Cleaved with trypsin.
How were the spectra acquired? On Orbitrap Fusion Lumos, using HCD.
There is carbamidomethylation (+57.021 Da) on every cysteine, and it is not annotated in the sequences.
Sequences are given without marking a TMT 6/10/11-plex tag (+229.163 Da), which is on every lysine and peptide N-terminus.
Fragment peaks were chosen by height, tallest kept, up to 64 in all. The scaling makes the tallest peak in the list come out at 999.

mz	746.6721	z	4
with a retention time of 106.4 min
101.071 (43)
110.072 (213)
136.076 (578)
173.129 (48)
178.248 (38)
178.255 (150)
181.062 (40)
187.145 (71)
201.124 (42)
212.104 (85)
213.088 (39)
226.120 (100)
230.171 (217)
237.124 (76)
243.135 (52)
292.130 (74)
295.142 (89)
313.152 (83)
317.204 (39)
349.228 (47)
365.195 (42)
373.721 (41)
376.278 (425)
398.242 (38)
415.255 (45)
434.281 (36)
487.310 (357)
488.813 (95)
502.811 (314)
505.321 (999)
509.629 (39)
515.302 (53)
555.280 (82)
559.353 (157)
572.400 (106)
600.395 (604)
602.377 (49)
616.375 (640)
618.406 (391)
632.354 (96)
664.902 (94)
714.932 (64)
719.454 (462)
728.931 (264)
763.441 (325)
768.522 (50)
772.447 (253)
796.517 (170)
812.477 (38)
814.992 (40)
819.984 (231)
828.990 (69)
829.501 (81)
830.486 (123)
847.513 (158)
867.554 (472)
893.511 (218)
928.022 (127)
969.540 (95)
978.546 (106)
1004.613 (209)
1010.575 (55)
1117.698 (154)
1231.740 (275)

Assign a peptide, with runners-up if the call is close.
{"SLGIPVAHLNPQSLESTYQTIEK": "99%"}

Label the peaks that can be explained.
505.321 = y2, 616.375 = b10++, 600.395 = b4, 136.076 = immonium Y, 867.554 = b7, 719.454 = y4, 376.278 = y1, 618.406 = y3, 487.310 = b3, 763.441 = b13-H2O++, 502.811 = b8++, 1231.740 = b10, 728.931 = b12++, 772.447 = b13++, 819.984 = b14-H2O++, 893.511 = b15++, 230.171 = tag ion, 110.072 = immonium H, 1004.613 = b8, 796.517 = b6, 847.513 = y5, 559.353 = b9++, 1117.698 = b9, 928.022 = b16-H2O++, 830.486 = y5-NH3, 978.546 = b17-H2O++, 572.400 = a4, 226.120 = int PQ, 632.354 = int PVAHLN, 664.902 = b11++, 295.142 = int PQS-H2O, 212.104 = int NP, 313.152 = int PQS, 555.280 = int PQSLE, 829.501 = y5-H2O, 292.130 = int YQ, 828.990 = b14++, 1010.575 = y6, 243.135 = int LE, 768.522 = a6, 173.129 = int SL-CO, 415.255 = y5-H2O++, 101.071 = immonium Q, 365.195 = int HLN, 201.124 = int SL, 317.204 = b1

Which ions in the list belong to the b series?
b1, b3, b4, b6, b7, b8, b9, b10, b11, b12, b13, b14 and b15.

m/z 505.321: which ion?
Ion: y2. m/z: 505.321. Corresponds to the last 2 residues (EK), charge 1+.

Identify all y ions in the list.
y1, y2, y3, y4, y5 and y6.

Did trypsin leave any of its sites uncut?
It has none.